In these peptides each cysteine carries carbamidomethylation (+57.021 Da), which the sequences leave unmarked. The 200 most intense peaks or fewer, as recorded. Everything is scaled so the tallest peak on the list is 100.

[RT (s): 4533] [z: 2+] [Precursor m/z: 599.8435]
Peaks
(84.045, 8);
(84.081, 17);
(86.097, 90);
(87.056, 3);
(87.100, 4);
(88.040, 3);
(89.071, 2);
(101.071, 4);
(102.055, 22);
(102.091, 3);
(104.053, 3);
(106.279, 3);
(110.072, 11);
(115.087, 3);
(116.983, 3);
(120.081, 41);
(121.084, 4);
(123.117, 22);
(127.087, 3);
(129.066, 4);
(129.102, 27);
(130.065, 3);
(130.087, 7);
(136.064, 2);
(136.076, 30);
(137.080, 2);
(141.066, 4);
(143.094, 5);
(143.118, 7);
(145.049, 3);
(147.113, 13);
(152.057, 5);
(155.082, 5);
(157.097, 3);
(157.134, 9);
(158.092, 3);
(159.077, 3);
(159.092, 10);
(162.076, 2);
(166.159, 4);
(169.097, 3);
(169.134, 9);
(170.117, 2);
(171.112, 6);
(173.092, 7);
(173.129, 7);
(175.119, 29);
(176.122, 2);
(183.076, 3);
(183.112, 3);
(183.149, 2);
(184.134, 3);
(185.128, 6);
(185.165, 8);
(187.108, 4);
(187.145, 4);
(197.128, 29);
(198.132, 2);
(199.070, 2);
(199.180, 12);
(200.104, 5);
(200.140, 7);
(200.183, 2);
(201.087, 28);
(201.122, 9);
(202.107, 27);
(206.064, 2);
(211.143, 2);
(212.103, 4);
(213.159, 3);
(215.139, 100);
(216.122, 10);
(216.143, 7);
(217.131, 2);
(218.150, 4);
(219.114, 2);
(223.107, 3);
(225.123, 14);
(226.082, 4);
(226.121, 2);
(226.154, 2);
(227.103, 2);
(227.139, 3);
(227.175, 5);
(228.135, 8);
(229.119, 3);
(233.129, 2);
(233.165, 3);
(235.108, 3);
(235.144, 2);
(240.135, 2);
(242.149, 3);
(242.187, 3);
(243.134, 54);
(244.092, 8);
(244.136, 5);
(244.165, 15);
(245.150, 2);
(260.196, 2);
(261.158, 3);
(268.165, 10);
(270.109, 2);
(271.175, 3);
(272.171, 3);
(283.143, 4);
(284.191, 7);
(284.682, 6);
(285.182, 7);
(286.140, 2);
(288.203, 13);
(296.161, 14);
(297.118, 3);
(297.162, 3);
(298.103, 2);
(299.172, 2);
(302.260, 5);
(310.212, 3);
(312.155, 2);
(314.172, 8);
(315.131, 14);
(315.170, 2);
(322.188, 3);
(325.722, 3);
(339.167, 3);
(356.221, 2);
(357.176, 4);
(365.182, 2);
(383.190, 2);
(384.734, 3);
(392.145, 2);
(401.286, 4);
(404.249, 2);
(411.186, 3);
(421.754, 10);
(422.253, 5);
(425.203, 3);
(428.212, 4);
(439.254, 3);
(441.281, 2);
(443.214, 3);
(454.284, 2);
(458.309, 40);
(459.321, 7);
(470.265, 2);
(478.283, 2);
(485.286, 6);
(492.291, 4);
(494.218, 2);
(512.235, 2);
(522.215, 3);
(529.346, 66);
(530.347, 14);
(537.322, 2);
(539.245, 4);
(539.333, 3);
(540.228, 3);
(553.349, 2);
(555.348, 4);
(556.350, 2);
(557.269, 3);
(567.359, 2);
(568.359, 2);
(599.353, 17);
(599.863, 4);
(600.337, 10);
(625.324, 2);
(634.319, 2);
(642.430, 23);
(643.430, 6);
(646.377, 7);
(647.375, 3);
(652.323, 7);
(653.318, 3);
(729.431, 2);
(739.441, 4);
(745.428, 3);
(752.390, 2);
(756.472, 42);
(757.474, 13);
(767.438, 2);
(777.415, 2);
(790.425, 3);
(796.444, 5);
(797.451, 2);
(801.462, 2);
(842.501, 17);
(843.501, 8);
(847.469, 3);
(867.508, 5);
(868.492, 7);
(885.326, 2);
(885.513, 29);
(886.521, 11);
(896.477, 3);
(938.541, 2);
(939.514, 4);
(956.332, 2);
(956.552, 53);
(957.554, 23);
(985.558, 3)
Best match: ELAENLAGLLR, confident, 99%
Mods: none | Elemental formula: C52H91N15O17 | Bonds covered: 9 of 10 | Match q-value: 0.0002 | Protein match: Uncharacterized protein (Esi_0033_0003, D7FXP8) | Taxon: Ectocarpus siliculosus | Precursor neutral mass: 1197.672 Da
Peak identities:
215.139: a(2)
86.097: immonium L/I
529.346: y(5)
243.134: b(2)
956.552: y(9)
756.472: y(7)
458.309: y(4)
885.513: y(8)
175.119: y(1)
201.087: int. AE
957.554: y(9) isotope
642.430: y(6)
102.055: a(1)
296.161: b(3)-H2O
315.131: int. AEN
225.123: b(2)-H2O
530.347: y(5) isotope
288.203: y(2)
757.474: y(7) isotope
199.180: int. LL-CO
886.521: y(8) isotope
157.134: int. LA-CO
84.045: immonium E-H2O
244.092: int. EN
228.135: int. NL
314.172: b(3)
868.492: y(8)-NH3
216.143: a(2) isotope
173.092: int. AE-CO
143.118: int. GL-CO
652.323: b(6)-H2O
200.140: int. NL-CO
171.112: int. GL
185.128: int. LA
643.430: y(6) isotope
867.508: y(8)-H2O
227.175: int. LL
244.136: b(2) isotope
739.441: y(7)-NH3
539.245: b(5)-H2O
101.071: int. AG-CO
226.082: int. EN-H2O
87.100: immonium L/I isotope
129.066: int. AG
401.286: y(3)
357.176: int. ENL
428.212: int. LAEN
653.318: b(6)-NH3
443.214: b(4)
158.092: y(1)-NH3
425.203: b(4)-H2O
297.118: int. AEN-H2O
87.056: immonium N
339.167: int. ENL-H2O
242.149: int. LAG
540.228: b(5)-NH3
271.175: y(2)-NH3
297.162: b(3)-H2O isotope
183.076: int. AE-H2O
470.265: y(9)-NH3++
176.122: y(1) isotope
200.183: int. LL-CO isotope
299.172: int. NLA
441.281: y(4)-NH3
938.541: y(9)-H2O

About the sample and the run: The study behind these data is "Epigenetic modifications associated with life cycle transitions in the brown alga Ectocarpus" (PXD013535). This one is from Ectocarpus siliculosus. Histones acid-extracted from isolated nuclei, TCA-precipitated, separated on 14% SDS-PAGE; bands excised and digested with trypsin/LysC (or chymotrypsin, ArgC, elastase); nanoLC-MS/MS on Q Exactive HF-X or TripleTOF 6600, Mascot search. The sample: strain: Ec32; material: histones from isolated nuclei; extract: acid-extracted histones, SDS-PAGE gel band, protease digest. Protein digestion was performed with trypsin. Mass spectrometer: Q Exactive HF-X. Fragmentation method: HCD.